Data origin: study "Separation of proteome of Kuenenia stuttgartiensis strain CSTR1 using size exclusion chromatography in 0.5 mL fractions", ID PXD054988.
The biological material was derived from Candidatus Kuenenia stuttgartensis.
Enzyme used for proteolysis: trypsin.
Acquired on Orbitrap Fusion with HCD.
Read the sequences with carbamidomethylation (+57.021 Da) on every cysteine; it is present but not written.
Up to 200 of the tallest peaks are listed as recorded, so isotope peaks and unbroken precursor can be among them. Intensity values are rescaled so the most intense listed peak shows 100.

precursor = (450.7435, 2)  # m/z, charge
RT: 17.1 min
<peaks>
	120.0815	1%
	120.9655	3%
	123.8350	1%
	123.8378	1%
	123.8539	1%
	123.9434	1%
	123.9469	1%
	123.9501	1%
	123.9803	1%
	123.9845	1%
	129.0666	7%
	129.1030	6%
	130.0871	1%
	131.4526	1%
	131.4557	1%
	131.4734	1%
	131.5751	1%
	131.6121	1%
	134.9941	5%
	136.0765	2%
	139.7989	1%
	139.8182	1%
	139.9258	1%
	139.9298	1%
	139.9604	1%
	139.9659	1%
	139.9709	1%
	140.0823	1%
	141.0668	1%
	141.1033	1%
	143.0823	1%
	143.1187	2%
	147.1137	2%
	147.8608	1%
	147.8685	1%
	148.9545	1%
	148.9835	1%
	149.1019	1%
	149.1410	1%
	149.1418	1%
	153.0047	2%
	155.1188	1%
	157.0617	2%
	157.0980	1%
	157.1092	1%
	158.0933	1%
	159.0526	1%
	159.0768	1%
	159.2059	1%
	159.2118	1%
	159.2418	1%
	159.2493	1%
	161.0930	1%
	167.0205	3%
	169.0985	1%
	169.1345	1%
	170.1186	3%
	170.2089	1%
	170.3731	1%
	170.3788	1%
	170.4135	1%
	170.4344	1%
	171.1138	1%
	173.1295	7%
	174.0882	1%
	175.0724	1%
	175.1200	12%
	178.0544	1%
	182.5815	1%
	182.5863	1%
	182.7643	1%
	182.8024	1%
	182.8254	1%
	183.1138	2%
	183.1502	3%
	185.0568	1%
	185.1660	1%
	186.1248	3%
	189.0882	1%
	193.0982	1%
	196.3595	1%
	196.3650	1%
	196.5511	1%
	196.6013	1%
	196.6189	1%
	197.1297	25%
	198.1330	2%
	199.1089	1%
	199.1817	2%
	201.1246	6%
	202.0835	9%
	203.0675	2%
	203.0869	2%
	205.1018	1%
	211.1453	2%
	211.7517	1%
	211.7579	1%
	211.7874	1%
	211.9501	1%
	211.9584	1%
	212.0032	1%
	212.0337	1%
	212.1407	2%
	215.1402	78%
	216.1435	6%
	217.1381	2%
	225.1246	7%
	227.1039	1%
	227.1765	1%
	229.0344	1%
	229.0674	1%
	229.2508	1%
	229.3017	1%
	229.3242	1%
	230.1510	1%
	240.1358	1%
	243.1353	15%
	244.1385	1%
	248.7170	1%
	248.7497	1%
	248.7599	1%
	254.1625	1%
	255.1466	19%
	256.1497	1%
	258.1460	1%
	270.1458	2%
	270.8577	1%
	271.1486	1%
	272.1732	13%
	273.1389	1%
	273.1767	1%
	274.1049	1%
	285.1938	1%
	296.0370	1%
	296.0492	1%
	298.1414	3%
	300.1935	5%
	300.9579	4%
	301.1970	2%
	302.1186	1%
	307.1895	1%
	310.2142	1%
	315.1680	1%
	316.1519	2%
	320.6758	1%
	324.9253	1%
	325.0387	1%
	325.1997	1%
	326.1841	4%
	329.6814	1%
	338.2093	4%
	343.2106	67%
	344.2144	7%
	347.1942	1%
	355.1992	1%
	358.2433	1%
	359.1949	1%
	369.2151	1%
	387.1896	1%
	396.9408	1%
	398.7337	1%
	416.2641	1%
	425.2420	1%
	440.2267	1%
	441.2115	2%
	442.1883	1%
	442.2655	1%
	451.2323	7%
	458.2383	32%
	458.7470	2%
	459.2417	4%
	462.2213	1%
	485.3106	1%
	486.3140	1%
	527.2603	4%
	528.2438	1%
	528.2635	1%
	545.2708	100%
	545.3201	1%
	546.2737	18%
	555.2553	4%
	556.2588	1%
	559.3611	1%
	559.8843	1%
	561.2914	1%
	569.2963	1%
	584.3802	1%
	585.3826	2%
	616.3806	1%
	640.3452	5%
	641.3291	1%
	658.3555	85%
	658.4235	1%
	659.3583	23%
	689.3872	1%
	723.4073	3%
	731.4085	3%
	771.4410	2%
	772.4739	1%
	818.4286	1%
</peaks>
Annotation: 175.1200 [y1], 272.1732 [y2], 343.2106 [y3], 458.2383 [y4], 545.2708 [y5], 273.1389 [y5++], 658.3555 [y6], 329.6814 [y6++], 771.4410 [y7], 243.1353 [b2], 157.1092 [y1-H2O], 158.0933 [y1-NH3], 254.1625 [y2-H2O], 255.1466 [y2-NH3], 325.1997 [y3-H2O], 326.1841 [y3-NH3], 440.2267 [y4-H2O], 441.2115 [y4-NH3], 527.2603 [y5-H2O], 528.2438 [y5-NH3], 640.3452 [y6-H2O], 641.3291 [y6-NH3], 320.6758 [y6-H2O++], 225.1246 [b2-H2O], 338.2093 [b3-H2O], 425.2420 [b4-H2O], 215.1402 [a2], 141.1033 [AP-CO internal], 169.0985 [AP internal], 173.1295 [LS-CO internal], 175.0724 [SD-CO internal], 183.1138 [LS-H2O internal], 185.0568 [SD-H2O internal], 199.1817 [IL-CO internal], 201.1246 [LS internal], 203.0675 [SD internal], 227.1765 [IL internal], 274.1049 [SDA internal], 298.1414 [LSD-H2O internal], 316.1519 [LSD internal], 387.1896 [LSDA internal], 216.1435 [a2 isotope], 244.1385 [b2 isotope], 256.1497 [y2-NH3 isotope], 273.1767 [y2 isotope], 344.2144 [y3 isotope], 459.2417 [y4 isotope], 528.2635 [y5-H2O isotope], 546.2737 [y5 isotope], 659.3583 [y6 isotope]
Peptide call: EILSDAPR (prob. 99%)
PTMs: none; Intensity explained: 72%; Backbone bonds with an ion: 7 of 7; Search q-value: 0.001; Protein match: Tryptophan--tRNA ligase (trpS, Q1Q3U6); Residues: 183-190; Measured neutral mass: 899.472 Da